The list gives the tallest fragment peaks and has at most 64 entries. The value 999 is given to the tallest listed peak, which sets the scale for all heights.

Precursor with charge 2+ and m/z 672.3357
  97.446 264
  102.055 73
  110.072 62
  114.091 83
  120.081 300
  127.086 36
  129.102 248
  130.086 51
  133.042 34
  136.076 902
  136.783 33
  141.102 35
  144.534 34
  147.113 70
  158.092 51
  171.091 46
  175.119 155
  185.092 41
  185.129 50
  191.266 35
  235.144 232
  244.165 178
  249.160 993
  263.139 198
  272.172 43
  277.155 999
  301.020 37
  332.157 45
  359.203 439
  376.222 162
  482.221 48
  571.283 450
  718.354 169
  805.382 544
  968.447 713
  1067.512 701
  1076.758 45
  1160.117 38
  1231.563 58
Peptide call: IYVYSFPDSPR
P(correct): 99%
Modified residues: none
Elemental formula: C64H90N14O18
Mass error: +0.8 ppm
Intensity explained: 82%
Backbone bonds with an ion: 8 of 10
Protein: WD repeat domain phosphoinositide-interacting protein 4 (Wdr45, Q91VM3)
Location: 123-133
Organism: Mus musculus
Peaks accounted for: 277.155: b2, 249.160: a2, 136.076: imm(Y), 968.447: y8, 1067.512: y9, 805.382: y7, 571.283: y5, 359.203: y3, 120.081: imm(F), 235.144: int(YV-CO), 263.139: int(YV), 718.354: y6, 376.222: b3, 175.119: y1, 158.092: y1-NH3, 332.157: int(SFP), 272.172: y2, 185.092: int(SP)

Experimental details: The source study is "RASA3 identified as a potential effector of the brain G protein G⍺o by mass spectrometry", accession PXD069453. The sample was sourced from Mus musculus. Whole brain lysate pretreated with GDP or GTPγS; anti-Gαo or control IgG crosslinked-bead IP; short SDS-PAGE gel plug, in-gel trypsin digestion; nanoACQUITY UPLC C18, Q Exactive Plus DDA HCD. Experimental condition: material: whole brain lysate immunoprecipitate; treatment: anti-Gαo IP, GTPγS; dose: 100 µM nucleotide; extract: gel plug in-gel tryptic digest. The peptides result from digestion with trypsin. MS instrument: Q Exactive Plus | fragmentation: HCD.